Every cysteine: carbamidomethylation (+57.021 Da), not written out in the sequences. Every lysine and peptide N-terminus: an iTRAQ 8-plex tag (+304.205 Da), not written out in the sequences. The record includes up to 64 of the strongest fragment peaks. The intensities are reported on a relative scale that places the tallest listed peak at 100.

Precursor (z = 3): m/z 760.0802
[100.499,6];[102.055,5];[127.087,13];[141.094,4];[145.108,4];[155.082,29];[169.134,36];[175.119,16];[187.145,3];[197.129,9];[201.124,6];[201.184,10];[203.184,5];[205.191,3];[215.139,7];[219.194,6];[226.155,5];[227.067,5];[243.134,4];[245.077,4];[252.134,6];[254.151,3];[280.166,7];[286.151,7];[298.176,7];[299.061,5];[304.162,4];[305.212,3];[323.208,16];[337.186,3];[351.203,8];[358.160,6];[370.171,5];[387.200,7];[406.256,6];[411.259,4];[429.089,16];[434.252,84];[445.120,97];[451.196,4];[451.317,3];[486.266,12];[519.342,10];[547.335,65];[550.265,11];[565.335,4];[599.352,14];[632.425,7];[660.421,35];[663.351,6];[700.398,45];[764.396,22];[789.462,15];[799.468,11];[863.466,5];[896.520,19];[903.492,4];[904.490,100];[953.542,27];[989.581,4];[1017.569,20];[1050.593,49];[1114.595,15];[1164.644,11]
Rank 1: ELLEDLFPGPVTLVM(ox)ER
Confidence in the match: secure, 99%
Formula: C96[13C]7H168N23[15N]O31S | Theoretical neutral mass: 2277.2233 Da | Mass error: -2.0 ppm | Intensity explained: 81% | Bonds covered: 14 of 16 | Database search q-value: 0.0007
Ions assigned: b5 904.490, b1 434.252, b2 547.335, y10-CH4SO 1050.593, y6-CH4SO 700.398, internal PV-CO 169.134, b3 660.421, internal PG 155.082, y9-CH4SO 953.542, y6 764.396, b6 1017.569, y8-CH4SO 896.520, y1 175.119, b4 789.462, y10 1114.595, y5-CH4SO 599.352, internal PG-CO 127.087, y4-CH4SO 486.266, y7-CH4SO 799.468, y4 550.265, b7 1164.644, a2 519.342, internal PV 197.129, internal PGPV 351.203, internal PVT-H2O 280.166, internal PVT 298.176, y3-CH4SO 387.200, a3 632.425, internal TL 215.139, y2-H2O 286.151, internal PGP 252.134, a1 406.256, internal VT 201.124, y5 663.351, internal LED 358.160, y7 863.466, immonium E 102.055, internal ED-H2O 227.067, y2 304.162, internal LE 243.134, a6 989.581, internal ED 245.077, y3 451.196, internal PGPVTL 565.335, internal PVTL 411.259, internal GPV 254.151, cleaved tag 305.212, internal TL-CO 187.145

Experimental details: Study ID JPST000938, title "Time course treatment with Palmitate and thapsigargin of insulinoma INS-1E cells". Sample species: Rattus rattus. Sample conditions: material: INS-1E insulinoma cells; strain: INS-1E. The protease used was trypsin. MS/MS on LTQ Orbitrap Velos, fragmentation by HCD.